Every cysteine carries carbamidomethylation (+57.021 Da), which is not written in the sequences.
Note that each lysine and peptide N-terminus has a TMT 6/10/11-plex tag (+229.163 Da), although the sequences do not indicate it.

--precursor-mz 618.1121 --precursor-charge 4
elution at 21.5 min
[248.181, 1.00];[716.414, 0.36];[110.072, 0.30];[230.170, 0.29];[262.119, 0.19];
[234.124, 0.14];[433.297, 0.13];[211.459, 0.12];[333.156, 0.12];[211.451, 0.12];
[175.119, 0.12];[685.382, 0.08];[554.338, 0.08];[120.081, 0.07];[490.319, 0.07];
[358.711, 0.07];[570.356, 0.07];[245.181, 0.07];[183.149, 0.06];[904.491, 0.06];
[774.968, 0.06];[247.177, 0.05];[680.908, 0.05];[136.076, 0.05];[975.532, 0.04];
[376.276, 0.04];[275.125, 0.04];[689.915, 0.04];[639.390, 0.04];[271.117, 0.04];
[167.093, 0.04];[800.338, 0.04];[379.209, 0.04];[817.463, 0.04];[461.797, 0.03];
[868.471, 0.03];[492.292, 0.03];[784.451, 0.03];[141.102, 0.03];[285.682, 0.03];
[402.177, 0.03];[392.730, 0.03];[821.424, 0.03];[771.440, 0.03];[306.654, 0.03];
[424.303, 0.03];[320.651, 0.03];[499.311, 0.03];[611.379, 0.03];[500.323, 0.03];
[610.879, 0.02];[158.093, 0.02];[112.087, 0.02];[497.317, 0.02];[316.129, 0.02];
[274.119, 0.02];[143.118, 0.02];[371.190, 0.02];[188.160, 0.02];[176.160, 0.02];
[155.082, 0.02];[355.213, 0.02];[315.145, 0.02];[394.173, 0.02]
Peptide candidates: {"TKPHANIGTIGHVDHGK": "99%"}
Monoisotopic mass: 2468.4221 Da; Matched intensity: 29%; Cleavages seen: 12 of 16; Protein match: Elongation factor Tu (tuf, P33171); Observed mass: 2468.419 Da
Peaks accounted for:
110.07 → imm(H)
230.17 → cleaved tag
285.68 → y3^2
376.28 → y1
392.73 → y5^2
433.30 → y2
461.80 → b4^2
497.32 → b5^2
554.34 → b6^2
570.36 → y3
610.88 → b7^2
611.38 → b7^2 M+1
639.39 → b8^2
680.91 → b9-H2O^2
685.38 → y4
689.92 → b9^2
774.97 → b11^2
784.45 → y5
904.49 → y6-NH3

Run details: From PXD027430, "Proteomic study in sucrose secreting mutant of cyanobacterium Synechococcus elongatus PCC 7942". Taxonomy: Synechococcus elongatus PCC 7942 = FACHB-805. Sample conditions: strain: PCC 7942. Proteins were digested with trypsin. Source instrument: Q Exactive HF.